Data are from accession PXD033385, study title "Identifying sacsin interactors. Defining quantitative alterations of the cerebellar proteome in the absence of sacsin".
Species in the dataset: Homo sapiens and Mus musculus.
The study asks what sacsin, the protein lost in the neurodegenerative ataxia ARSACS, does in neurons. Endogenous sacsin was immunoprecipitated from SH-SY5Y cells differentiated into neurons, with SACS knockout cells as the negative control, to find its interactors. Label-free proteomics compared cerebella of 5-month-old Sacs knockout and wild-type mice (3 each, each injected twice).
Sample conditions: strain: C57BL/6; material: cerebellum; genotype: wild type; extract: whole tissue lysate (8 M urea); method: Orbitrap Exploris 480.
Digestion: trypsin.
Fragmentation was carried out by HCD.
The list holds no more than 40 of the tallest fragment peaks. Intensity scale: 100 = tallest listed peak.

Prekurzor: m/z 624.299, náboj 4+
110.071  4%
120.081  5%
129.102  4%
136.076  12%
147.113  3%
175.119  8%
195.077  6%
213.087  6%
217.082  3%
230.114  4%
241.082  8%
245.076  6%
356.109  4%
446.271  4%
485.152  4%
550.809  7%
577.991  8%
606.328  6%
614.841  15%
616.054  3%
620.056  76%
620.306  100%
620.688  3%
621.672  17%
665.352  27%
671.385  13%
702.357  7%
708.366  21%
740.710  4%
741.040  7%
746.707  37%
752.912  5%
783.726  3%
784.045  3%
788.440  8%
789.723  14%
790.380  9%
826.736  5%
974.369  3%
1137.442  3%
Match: [-17.0265]-QEDEMM[+15.9949]RAYLQQLRQETGLR
Confidence: 0.50
Alternative assignments: [-17.0265]-QEDEM[+15.9949]MRAYLQQLRQETGLR (prob. 0.45)
The doubt is over which residue is modified.
Taxon: Mus musculus
Neutral mass: 2493.167 Da
Peak identities, assuming the first: y1 175.119, y4 446.271, y9++ 550.809, y10++ 614.841, y11++ 671.385, y12++ 752.912, y13++ 788.440, y14+++ 577.991, b2 241.082, b3 356.109, b4 485.152, y10-NH3++ 606.328, a2 213.087, immonium Y 136.076